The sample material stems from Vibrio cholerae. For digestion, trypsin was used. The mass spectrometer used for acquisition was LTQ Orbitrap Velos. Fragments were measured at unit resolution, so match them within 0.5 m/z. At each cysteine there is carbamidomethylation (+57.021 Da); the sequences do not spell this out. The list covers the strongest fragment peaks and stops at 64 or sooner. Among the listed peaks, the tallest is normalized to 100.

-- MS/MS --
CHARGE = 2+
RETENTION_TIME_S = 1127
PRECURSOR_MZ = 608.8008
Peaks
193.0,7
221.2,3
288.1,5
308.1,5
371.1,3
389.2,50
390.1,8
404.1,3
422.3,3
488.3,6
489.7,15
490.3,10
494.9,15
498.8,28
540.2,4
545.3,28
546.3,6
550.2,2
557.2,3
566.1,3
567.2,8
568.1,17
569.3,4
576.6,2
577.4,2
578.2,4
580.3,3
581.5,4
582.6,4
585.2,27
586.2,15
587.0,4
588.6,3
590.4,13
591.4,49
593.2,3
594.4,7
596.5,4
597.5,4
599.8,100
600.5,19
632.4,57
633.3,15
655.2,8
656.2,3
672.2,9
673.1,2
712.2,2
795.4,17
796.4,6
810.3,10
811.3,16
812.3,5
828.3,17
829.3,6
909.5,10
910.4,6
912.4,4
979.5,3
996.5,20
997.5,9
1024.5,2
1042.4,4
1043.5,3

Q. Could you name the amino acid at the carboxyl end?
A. Arginine, written R.

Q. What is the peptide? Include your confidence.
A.
- GYSNYSGVTLR (99%)

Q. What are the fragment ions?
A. 599.8 = precursor-H2O++, 632.4 = y6, 389.2 = y3, 545.3 = y5, 498.8 = y9++, 585.2 = b5, 996.5 = y9, 828.3 = b8, 795.4 = y7, 568.1 = b5-NH3, 811.3 = b8-NH3, 633.3 = y6 isotope, 810.3 = b8-H2O, 909.5 = y8, 997.5 = y9 isotope, 672.2 = b6, 655.2 = b6-NH3, 390.1 = y3 isotope, 567.2 = b5-H2O, 193.0 = a2, 488.3 = y4, 910.4 = y8 isotope, 829.3 = b8 isotope, 796.4 = y7 isotope, 546.3 = y5 isotope, 288.1 = y2, 812.3 = b8-NH3 isotope, 308.1 = b3, 1042.4 = b10, 912.4 = b9-NH3, 569.3 = b5-NH3 isotope, 656.2 = b6-NH3 isotope, 404.1 = b4-H2O, 221.2 = b2, 580.3 = y10++, 1043.5 = b10 isotope, 979.5 = y9-NH3, 557.2 = a5, 371.1 = y3-H2O, 712.2 = b7-NH3, 673.1 = b6 isotope, 1024.5 = b10-H2O

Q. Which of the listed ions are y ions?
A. y2, y3, y4, y5, y6, y7, y8, y9 and y10.